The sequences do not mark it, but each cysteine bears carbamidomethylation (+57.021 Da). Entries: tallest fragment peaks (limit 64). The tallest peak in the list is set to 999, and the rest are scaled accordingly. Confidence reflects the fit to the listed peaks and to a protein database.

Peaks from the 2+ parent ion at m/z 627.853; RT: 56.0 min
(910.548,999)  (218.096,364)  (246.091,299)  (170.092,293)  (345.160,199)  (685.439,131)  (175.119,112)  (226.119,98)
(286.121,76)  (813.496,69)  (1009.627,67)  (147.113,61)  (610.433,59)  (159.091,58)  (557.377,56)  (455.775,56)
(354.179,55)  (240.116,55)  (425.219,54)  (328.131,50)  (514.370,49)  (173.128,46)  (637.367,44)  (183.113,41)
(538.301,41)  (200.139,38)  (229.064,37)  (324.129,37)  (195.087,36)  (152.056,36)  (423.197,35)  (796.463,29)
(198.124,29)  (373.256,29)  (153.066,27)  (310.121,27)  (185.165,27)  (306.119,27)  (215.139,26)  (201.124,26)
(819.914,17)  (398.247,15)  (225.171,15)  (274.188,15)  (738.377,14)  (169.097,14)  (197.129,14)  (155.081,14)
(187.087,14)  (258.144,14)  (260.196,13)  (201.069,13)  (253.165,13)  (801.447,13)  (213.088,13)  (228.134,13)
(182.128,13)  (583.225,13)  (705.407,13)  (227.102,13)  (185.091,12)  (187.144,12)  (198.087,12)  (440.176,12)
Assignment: NMVPQQALVVR - 99%
Mods: none
Chemical formula: C54H95N17O15S
Calculated mass: 1253.6914 Da
Explained intensity: 65%
Backbone bonds with an ion: 8 of 10
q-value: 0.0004
Neutral mass: 1253.691 Da
Order not fixed by the main ion series: N1-M2, A7-L8
Assigned peaks: 910.55 -> y8, 218.10 -> a2, 246.09 -> b2, 345.16 -> b3, 685.44 -> y6, 175.12 -> y1, 226.12 -> int(PQ), 813.50 -> y7, 557.38 -> y5, 455.78 -> y8(2+), 354.18 -> int(PQQ), 328.13 -> b3-17, 637.37 -> int(PQQALV), 538.30 -> int(PQQAL), 229.06 -> b2-17, 796.46 -> y7-17, 198.12 -> int(PQ-28), 373.26 -> y3, 274.19 -> y2, 197.13 -> int(VP)

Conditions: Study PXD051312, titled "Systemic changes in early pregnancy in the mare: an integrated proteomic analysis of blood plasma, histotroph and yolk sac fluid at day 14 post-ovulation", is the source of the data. Species sampled: Equus caballus. The protease used was trypsin. The technique used to fragment the peptides was HCD.